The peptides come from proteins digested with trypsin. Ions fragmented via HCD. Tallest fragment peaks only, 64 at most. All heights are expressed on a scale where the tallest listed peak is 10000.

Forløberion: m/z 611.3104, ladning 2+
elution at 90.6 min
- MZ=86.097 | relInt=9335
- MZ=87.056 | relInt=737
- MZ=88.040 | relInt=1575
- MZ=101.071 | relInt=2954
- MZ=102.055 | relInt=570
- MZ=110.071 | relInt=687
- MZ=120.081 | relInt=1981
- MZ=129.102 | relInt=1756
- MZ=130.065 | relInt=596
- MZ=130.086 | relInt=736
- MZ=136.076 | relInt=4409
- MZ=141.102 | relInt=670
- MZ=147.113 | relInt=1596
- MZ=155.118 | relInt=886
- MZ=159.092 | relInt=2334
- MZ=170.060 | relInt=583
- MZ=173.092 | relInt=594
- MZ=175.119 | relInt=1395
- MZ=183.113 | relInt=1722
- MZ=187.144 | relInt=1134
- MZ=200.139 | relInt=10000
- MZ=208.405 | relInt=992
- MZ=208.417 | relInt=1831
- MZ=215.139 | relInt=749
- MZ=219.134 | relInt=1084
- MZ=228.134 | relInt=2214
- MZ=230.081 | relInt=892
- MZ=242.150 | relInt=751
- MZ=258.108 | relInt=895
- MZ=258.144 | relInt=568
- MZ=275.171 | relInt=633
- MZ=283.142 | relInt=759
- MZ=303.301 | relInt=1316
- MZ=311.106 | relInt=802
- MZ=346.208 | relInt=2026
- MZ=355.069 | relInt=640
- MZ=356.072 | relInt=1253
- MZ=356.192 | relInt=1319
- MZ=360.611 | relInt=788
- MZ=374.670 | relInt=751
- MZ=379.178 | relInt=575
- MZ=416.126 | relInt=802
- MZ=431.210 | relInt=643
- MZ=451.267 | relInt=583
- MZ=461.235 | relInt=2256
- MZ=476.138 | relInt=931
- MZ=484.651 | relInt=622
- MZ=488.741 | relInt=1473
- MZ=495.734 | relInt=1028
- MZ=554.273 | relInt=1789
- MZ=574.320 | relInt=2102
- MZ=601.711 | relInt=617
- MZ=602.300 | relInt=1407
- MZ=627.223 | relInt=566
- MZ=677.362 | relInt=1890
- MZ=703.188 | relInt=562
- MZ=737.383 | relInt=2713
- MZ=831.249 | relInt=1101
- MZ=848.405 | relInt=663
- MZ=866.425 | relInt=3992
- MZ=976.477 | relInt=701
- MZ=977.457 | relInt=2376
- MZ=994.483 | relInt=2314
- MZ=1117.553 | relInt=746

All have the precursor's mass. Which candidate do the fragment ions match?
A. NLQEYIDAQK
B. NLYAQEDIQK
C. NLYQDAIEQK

It's A: NLQEYIDAQK.

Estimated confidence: high, 99%
Ions assigned: 86.097 is Imm-L/I; 87.056 is a1; 88.040 is Imm-D; 101.071 is Imm-Q; 102.055 is Imm-E; 129.102 is y1-H2O; 130.086 is y1-NH3; 136.076 is Imm-Y; 147.113 is y1; 200.139 is a2; 228.134 is b2; 242.150 is internal LQ; 258.108 is internal QE; 258.144 is y2-NH3; 275.171 is y2; 346.208 is y3; 356.192 is b3; 461.235 is y4; 488.741 is y8-H2O++; 574.320 is y5; 602.300 is parent-H2O++; 737.383 is y6; 866.425 is y7; 976.477 is y8-H2O; 977.457 is y8-NH3; 994.483 is y8